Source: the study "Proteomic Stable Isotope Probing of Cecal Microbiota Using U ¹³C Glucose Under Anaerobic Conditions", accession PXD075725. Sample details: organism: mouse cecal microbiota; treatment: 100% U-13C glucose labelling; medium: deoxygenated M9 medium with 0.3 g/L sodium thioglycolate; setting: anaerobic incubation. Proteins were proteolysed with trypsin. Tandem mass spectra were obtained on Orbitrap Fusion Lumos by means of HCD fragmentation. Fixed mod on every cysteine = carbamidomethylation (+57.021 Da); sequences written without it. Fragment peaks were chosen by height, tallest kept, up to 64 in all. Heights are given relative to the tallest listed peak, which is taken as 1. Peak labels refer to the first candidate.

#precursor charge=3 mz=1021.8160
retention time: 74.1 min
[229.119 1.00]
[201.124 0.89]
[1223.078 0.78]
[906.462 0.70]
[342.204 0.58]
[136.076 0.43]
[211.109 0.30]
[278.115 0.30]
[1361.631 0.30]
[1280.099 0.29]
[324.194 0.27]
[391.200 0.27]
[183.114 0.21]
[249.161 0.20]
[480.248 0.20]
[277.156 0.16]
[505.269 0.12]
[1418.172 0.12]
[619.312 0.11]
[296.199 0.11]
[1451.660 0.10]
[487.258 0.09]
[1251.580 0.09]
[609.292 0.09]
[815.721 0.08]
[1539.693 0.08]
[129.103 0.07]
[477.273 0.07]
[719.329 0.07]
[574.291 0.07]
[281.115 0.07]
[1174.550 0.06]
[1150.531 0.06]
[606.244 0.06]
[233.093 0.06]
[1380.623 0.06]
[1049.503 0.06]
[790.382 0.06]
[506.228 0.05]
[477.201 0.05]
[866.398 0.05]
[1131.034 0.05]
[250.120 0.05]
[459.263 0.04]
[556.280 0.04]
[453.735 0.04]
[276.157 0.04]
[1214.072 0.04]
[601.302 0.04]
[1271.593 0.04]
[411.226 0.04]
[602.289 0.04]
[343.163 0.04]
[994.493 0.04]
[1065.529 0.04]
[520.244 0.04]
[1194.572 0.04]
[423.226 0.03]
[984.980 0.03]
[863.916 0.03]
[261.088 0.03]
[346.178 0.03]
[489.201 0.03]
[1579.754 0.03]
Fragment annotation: 229.119 is b2, 201.124 is a2, 1223.078 is y21++, 906.462 is y8, 342.204 is b3, 136.076 is Imm-Y, 211.109 is b2-H2O, 278.115 is int YN, 1361.631 is y23++, 1280.099 is y22++, 324.194 is b3-H2O, 391.200 is int IYN, 249.161 is int IY-CO, 480.248 is y4, 277.156 is int IY, 505.269 is b4, 1418.172 is y24++, 619.312 is b5, 1451.660 is y13, 487.258 is b4-H2O, 1251.580 is y11, 609.292 is y5, 129.103 is y1-H2O, 477.273 is a4, 719.329 is int PSYEEL, 1174.550 is y20++, 1150.531 is y10, 606.244 is int PSYEE, 1380.623 is y12, 1049.503 is y18++, 790.382 is y14++, 477.201 is int PSYE, 1131.034 is y19++, 250.120 is int YN-CO, 453.735 is y8++, 276.157 is y2, 1214.072 is y21-H2O++, 601.302 is b5-H2O, 1271.593 is y22-NH3++, 602.289 is b5-NH3, 423.226 is y3, 984.980 is y17++, 863.916 is y15++, 1579.754 is y14
Peptide: EVIYNPSYEELFKAETEDPSLEGFEK - 0.99
Theoretical neutral mass: 3062.4284 Da
Precursor mass error: -0.7 ppm
Bond coverage: 19 of 25